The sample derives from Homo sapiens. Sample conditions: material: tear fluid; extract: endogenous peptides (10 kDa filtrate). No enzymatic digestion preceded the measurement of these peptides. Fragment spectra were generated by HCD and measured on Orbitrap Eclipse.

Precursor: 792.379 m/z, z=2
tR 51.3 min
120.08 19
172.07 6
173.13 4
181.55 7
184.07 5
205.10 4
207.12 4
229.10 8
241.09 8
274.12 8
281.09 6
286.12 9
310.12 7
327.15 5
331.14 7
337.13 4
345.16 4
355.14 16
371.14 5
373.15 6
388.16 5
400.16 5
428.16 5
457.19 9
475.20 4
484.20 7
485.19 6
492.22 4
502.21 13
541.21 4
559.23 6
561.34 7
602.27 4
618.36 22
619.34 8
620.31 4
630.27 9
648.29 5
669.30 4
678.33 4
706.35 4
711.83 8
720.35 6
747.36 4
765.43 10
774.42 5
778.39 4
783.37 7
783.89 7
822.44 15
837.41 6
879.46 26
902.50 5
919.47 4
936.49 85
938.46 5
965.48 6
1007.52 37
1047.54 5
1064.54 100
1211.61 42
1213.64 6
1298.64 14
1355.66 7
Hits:
#1 GGGGGSFGAGGGFGSRSLV (99%)
PTMs: none | Elemental formula: C67H102N22O23 | Explained intensity: 69% | Bonds covered: 12 of 18 | Source protein: Keratin, type II cytoskeletal 1 (KRT1, P04264) | Species: Homo sapiens | Measured neutral mass: 1582.743 Da | Order not fixed by the main ion series: S15-V19
Explained peaks: y5 = 561.34 | y6 = 618.36 | y7 = 765.43 | y8 = 822.44 | y9 = 879.46 | y10 = 936.49 | y11 = 1007.52 | y12 = 1064.54 | y13 = 1211.61 | y14 = 1298.64 | y15 = 1355.66 | y15²⁺ = 678.33 | b3 = 172.07 | b4 = 229.10 | b5 = 286.12 | b6 = 373.15 | y10-NH3 = 919.47 | y12-NH3 = 1047.54 | b6-H2O = 355.14 | b7-H2O = 502.21 | b8-H2O = 559.23 | b9-H2O = 630.27 | precursor-H2O²⁺ = 783.37 | FG internal = 205.10 | F immonium = 120.08